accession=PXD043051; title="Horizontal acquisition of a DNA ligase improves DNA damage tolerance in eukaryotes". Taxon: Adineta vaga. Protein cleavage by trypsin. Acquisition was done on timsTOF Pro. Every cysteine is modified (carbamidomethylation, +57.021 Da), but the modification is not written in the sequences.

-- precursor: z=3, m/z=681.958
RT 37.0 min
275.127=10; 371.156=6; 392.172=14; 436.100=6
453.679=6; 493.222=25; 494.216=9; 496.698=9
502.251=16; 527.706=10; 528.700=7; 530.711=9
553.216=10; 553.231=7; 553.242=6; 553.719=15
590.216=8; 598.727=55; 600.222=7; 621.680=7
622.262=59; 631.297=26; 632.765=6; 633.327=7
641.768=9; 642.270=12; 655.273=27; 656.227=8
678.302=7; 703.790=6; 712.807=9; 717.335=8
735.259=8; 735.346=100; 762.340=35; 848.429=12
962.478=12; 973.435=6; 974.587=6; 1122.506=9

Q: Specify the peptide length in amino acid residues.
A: It has 16 residues.

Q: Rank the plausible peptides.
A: HHNIEMCCNLLETCGR
Estimated confidence: 99%
Other possibilities: nothing close

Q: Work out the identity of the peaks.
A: y6 at 735.35; y5 at 622.26; b9²⁺ at 598.73; b6 at 762.34; b10²⁺ at 655.27; b5 at 631.30; y4 at 493.22; b4 at 502.25; y3 at 392.17; y10²⁺ M+1 at 642.27; y8 at 962.48; y7 at 848.43; b2 at 275.13; y10²⁺ at 641.77; y9 at 1122.51; y6-H2O at 717.34; b9-NH3²⁺ at 590.22; b3-H2O at 371.16; y9-NH3²⁺ at 553.24; y10-H2O²⁺ at 632.77

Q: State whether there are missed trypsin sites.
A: Count: 0.